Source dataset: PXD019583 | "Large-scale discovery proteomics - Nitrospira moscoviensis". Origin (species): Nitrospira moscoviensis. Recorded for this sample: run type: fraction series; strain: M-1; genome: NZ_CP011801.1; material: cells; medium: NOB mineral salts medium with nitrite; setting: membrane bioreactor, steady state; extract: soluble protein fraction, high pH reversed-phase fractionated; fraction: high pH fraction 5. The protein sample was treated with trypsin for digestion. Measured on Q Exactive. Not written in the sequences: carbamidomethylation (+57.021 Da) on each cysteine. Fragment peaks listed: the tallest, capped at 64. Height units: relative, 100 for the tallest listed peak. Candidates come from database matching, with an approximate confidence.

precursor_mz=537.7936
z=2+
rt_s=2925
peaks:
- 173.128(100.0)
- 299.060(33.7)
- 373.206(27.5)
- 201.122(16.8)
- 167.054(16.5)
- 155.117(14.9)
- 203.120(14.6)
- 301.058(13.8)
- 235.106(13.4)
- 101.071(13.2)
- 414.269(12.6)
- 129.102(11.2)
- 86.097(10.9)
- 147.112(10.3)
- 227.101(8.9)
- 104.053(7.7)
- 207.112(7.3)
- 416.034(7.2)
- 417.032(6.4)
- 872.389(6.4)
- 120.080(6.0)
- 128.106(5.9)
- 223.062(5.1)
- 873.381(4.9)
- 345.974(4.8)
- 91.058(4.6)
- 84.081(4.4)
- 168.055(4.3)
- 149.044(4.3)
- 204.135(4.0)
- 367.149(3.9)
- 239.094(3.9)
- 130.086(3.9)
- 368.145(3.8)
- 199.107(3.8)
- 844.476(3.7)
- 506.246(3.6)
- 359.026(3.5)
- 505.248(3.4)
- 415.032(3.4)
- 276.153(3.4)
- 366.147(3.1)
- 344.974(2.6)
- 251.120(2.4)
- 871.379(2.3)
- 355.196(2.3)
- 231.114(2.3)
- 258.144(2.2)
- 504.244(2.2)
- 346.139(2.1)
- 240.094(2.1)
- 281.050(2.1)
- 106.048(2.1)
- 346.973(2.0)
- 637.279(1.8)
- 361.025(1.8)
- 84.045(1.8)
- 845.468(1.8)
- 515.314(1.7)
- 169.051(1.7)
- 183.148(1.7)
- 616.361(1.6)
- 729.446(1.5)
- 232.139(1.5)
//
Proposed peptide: VMDLTTPIGK (99%)
Calculated monoisotopic mass: 1073.5791 Da
Precursor mass error: -6.0 ppm
Matched intensity: 19%
Backbone bonds with an ion: 7 of 9
Neutral mass: 1073.573 Da
Peak labels: {"147.112": "y1 +K", "204.135": "y2 +G", "414.269": "y4 +PI", "515.314": "y5 +T", "616.361": "y6 +T", "729.446": "y7 +L", "844.476": "y8 +D", "231.114": "b2 +VM", "346.139": "b3 +D", "129.102": "y1-H2O", "130.086": "y1-NH3", "203.120": "a2", "84.081": "imm K-NH3", "86.097": "imm L/I", "104.053": "imm M"}